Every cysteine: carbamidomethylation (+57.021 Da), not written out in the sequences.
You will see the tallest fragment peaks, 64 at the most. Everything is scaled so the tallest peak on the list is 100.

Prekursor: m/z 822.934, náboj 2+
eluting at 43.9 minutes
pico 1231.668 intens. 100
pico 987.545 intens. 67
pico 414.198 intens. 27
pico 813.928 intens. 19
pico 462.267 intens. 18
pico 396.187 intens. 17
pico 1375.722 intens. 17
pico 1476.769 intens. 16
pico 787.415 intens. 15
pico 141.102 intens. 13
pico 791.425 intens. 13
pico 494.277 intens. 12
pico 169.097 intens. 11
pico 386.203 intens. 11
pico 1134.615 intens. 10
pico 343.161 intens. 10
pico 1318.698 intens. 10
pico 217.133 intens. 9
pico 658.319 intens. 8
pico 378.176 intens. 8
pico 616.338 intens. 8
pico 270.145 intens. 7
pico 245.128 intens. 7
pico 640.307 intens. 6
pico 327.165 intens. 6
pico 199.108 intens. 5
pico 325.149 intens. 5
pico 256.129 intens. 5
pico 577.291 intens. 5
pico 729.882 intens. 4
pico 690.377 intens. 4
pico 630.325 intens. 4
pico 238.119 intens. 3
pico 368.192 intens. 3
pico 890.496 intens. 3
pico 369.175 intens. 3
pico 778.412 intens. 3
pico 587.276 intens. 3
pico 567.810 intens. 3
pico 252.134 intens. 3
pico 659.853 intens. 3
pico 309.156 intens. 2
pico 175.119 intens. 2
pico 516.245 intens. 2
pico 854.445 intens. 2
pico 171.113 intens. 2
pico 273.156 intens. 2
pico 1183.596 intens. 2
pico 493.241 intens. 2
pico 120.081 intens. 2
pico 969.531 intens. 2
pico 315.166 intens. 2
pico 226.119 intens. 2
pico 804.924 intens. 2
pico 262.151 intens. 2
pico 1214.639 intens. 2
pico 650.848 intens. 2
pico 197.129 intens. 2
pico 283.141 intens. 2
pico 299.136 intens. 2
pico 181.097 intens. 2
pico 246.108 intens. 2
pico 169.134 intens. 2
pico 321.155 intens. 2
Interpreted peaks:
175.119	y(1) +R
262.151	y(2) +S
462.267	y(4) +SL
577.291	y(5) +D
690.377	y(6) +L
791.425	y(7) +T
890.496	y(8) +V
987.545	y(9) +P
494.277	y(9)++
1134.615	y(10) +F
567.810	y(10)++
1231.668	y(11) +P
616.338	y(11)++
1318.698	y(12) +S
659.853	y(12)++
1375.722	y(13) +G
1476.769	y(14) +T
787.415	y(15)++ +P
169.097	b(2) +AP
270.145	b(3) +T
327.165	b(4) +G
414.198	b(5) +S
658.319	b(7) +PF
854.445	b(9) +PV
1183.596	b(12) +TLD
969.531	y(9)-H2O
1214.639	y(11)-NH3
650.848	y(12)-H2O++
729.882	y(14)-H2O++
778.412	y(15)-H2O++
252.134	b(3)-H2O
309.156	b(4)-H2O
396.187	b(5)-H2O
493.241	b(6)-H2O
640.307	b(7)-H2O
141.102	a(2)
386.203	a(5)
630.325	a(7)
813.928	prec-H2O++
169.134	internal PV-CO
171.113	internal PT-CO
181.097	internal PT-H2O
197.129	internal PV
199.108	internal PT
217.133	internal PF-CO
238.119	internal PTG-H2O
245.128	internal PF
246.108	internal TGS
256.129	internal PTG
343.161	internal PTGS
120.081	Imm-F
Interpretation: APTGSPFPVTLDSLSR
Estimated confidence: 99%
Mods: none
Share of listed intensity explained: 93%
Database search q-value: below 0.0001
Protein match: Dolichyl-diphosphooligosaccharide--protein glycosyltransferase subunit 2 (NEZAVI_LOCUS12781, A0A9P0HLS2)
Precursor neutral mass: 1643.853 Da
Stretches of unproven order: S13-L14

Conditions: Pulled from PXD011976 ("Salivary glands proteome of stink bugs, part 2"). The sample was prepared from Nezara viridula. The sample: material: salivary glands; sex and stage: mature female; extract: soluble protein extract, trypsin digest. The digesting enzyme was trypsin. For these measurements the instrument was Q Exactive Plus.